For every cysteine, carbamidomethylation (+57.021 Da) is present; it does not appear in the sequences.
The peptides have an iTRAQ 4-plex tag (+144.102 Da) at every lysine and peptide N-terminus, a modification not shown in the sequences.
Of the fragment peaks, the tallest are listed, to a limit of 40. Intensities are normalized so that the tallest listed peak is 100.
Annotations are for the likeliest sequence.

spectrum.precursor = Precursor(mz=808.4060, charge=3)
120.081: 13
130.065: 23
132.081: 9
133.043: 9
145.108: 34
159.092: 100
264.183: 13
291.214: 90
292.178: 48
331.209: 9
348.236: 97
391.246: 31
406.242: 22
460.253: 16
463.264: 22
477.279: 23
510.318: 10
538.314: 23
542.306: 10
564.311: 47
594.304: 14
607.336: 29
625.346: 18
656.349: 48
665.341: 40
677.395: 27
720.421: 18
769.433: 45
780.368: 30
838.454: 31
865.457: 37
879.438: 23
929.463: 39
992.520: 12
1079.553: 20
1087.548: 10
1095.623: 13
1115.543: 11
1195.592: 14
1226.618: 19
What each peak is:
m/z 159.092: W immonium
m/z 291.214: y_1
m/z 656.349: b_5
m/z 564.311: y_4
m/z 769.433: b_6
m/z 929.463: b_7
m/z 865.457: y_7
m/z 145.108: tag ion
m/z 677.395: y_5
m/z 477.279: y_3
m/z 406.242: y_2
m/z 460.253: y_3-NH3
m/z 1195.592: y_10
m/z 1115.543: b_8
m/z 542.306: b_4
m/z 1087.548: a_8
m/z 133.043: C(cam) immonium
m/z 331.209: b_2
Candidates, best first:
#1 VSPNNLCWISGWGMLSADK, 0.99
Chemical formula: C102[13C]6H167N27[15N]2O30S2 | Error: -2.3 ppm | Species: Mus musculus | Precursor neutral mass: 2422.196 Da | Residues the ladder does not order: V1-S2, P3-N4, S10-W12, G13-M14

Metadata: The material is from Mus musculus. The peptides come from proteins digested with trypsin. The data come from Q Exactive.